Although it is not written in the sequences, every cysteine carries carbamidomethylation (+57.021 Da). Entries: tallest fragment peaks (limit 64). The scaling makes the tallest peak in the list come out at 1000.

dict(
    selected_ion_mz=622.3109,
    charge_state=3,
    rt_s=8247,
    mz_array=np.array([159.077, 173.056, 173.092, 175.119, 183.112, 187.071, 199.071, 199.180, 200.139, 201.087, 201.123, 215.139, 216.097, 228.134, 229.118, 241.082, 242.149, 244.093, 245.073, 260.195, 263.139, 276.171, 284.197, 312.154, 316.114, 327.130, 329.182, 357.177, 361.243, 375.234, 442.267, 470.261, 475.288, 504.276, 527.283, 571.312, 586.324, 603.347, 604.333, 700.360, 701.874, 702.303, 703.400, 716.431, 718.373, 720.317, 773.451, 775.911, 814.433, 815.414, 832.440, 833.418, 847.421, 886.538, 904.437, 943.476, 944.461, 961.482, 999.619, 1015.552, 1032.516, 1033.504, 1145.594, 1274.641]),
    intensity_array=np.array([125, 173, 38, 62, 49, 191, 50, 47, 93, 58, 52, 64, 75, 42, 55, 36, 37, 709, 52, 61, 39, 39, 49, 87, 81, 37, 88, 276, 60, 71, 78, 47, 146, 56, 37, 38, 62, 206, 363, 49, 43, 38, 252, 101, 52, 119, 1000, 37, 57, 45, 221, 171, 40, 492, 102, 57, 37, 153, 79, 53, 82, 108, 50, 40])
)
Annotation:
  260.195 y2+
  361.243 y3+
  475.288 y4+
  604.333 y5+
  703.400 y6+
  832.440 y7+
  961.482 y8+
  1032.516 y9+
  1145.594 y10+
  1274.641 y11+
  701.874 y12++
  187.071 b2+
  316.114 b3+
  720.317 b6+
  833.418 b7+
  904.437 b8+
  586.324 y5-H2O+
  814.433 y7-H2O+
  815.414 y7-NH3+
  943.476 y8-H2O+
  944.461 y8-NH3+
  702.303 b6-H2O+
  159.077 a2+
  329.182 internal-NTI
  442.267 internal-KELA
Shortlist:
#1 ADEFKELAEEVENTIK (confident, 99%)
Mods: none | Precursor mass error: +0.4 ppm | Intensity explained: 37% | Bonds covered: 13 of 15 | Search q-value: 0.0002 | Source protein: DUF302 domain-containing protein (aq_598, O66857) | Residues: 107-122 | Protein's organism: Aquifex aeolicus | Observed mass: 1863.911 Da | Peptide ends: one end was not made by the enzyme

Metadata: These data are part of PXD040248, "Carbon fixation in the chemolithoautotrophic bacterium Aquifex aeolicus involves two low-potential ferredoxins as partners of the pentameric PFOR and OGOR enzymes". Species sampled: Aquifex aeolicus. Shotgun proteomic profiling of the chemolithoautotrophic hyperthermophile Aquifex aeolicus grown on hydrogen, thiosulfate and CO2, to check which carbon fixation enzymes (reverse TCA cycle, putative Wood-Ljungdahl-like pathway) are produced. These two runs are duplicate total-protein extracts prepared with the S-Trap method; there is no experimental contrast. Enzyme: trypsin. Tandem mass spectra were obtained on Q Exactive by means of HCD fragmentation.